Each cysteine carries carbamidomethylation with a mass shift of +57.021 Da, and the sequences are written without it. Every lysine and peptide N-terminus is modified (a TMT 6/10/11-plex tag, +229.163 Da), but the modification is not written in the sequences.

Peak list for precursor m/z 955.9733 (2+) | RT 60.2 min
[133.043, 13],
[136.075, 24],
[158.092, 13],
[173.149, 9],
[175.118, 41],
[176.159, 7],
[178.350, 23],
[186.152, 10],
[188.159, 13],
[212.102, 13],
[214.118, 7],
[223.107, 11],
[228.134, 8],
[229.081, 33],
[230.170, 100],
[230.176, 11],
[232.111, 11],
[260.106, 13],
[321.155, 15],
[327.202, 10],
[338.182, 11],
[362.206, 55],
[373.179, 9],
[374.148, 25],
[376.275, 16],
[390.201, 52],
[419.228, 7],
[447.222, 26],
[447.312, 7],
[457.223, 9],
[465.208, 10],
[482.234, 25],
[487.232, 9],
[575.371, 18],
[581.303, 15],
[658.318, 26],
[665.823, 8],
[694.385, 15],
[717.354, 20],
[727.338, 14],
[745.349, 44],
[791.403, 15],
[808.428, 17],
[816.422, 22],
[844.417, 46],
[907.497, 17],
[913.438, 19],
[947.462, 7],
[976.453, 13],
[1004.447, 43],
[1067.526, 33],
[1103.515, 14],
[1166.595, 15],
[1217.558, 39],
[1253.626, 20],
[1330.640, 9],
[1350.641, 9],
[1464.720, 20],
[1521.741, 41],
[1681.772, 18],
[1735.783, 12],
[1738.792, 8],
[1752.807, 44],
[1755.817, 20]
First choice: CGPNSVCVNLVGSYR, probability 0.99
Theoretical neutral mass: 1909.9341 Da | Precursor error: -1.1 ppm | Share of listed intensity explained: 77% | Bond coverage: 12 of 14 | Observed mass: 1909.932 Da
Peak labels: 175.118 y1, 338.182 y2, 482.234 y4, 581.303 y5, 694.385 y6, 808.428 y7, 907.497 y8, 1067.526 y9, 1166.595 y10, 1253.626 y11, 1464.720 y13, 1521.741 y14, 390.201 b1, 447.222 b2, 658.318 b4, 745.349 b5, 844.417 b6, 1004.447 b7, 1103.515 b8, 1217.558 b9, 1330.640 b10, 158.092 y1-NH3, 321.155 y2-NH3, 465.208 y4-NH3, 791.403 y7-NH3, 1350.641 y12-NH3, 727.338 b5-H2O, 362.206 a1, 419.228 a2, 717.354 a5, 816.422 a6, 976.453 a7, 947.462 precursor-NH3++, 212.102 internal PN, 214.118 internal VN, 228.134 internal NL, 232.111 internal VC-CO, 260.106 internal VC, 327.202 internal VNL, 374.148 internal CVN, 487.232 internal CVNL, 133.043 immonium C(cam), 136.075 immonium Y, 230.170 intact tag

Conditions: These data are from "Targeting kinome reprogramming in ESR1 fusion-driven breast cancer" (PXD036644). Species listed for the study: Homo sapiens and Mus musculus. Sample conditions: material: patient-derived xenograft tumor; clinical group: ER-positive breast cancer; fraction: 04. Enzyme: trypsin. Fragment spectra were generated by HCD and measured on LTQ Orbitrap.